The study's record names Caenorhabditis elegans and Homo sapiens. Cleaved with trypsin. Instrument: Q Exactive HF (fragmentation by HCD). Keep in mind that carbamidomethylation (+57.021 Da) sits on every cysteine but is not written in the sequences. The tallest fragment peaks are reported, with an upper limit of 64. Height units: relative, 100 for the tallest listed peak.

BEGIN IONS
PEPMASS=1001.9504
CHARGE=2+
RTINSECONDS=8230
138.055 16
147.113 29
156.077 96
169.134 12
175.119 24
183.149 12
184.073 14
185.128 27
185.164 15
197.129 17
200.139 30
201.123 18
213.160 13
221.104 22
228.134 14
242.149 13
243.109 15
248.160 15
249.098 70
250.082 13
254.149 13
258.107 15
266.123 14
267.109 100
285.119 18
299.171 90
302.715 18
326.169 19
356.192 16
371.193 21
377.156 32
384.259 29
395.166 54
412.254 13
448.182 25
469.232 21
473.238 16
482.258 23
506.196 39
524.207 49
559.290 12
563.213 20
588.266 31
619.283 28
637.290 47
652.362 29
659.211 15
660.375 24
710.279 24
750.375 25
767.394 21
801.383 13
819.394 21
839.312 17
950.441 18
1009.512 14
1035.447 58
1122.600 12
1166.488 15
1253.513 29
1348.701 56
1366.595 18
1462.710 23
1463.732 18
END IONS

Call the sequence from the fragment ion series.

The precursor's neutral mass is 2001.886 Da, given m/z 1001.9504 and charge 2+.

From a start of water plus a proton (19.018), the y ions read from the C-terminal end:
y1 156.077: +137.059 = H
y2 285.119: +129.042 = E
y3 448.182: +163.063 = Y
y4 563.213: +115.031 = D
y5 710.279: +147.066 = F
y6 839.312: +129.033 = E
y8 1035.447: +196.135 = a gap consistent with P + V
y9 1166.488: +131.041 = M
y10 1253.513: +87.025 = S
y11 1366.595: +113.082 = L/I
From the final y ion to the whole peptide (MH+): 636.30 = a stretch that the mass alone does not identify

b ions in order from the N-terminus, measured from a proton (1.007):
b2 267.109: +266.102 = a gap consistent with E + H
b3 395.166: +128.057 = Q
b4 524.207: +129.041 = E
b5 637.290: +113.083 = L/I
b6 750.375: +113.085 = L/I

Together the steps give <gap 266.102>QELLSM<gap 196.135>EFDYEH, with each open stretch written as its mass. L is written for L/I.

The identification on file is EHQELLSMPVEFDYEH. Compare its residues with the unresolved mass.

- EH: calculated 266.102, observed 266.102
- PV: calculated 196.121, observed 196.135
The whole peptide comes to 2001.878 Da, against 2001.886 measured.

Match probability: 99%
Peaks accounted for:
156.077 y1 +H
285.119 y2 +E
448.182 y3 +Y
563.213 y4 +D
710.279 y5 +F
839.312 y6 +E
1035.447 y8 +PV
1166.488 y9 +M
1253.513 y10 +S
1366.595 y11 +L
267.109 b2 +EH
395.166 b3 +Q
524.207 b4 +E
637.290 b5 +L
750.375 b6 +L
249.098 b2-H2O
377.156 b3-H2O
506.196 b4-H2O
619.283 b5-H2O
819.394 b7-H2O
950.441 b8-H2O
169.134 internal PV-CO
197.129 internal PV
201.123 internal LS
258.107 internal QE
266.123 internal HQ
326.169 internal PVE
371.193 internal QEL
473.238 internal PVEF
588.266 internal PVEFD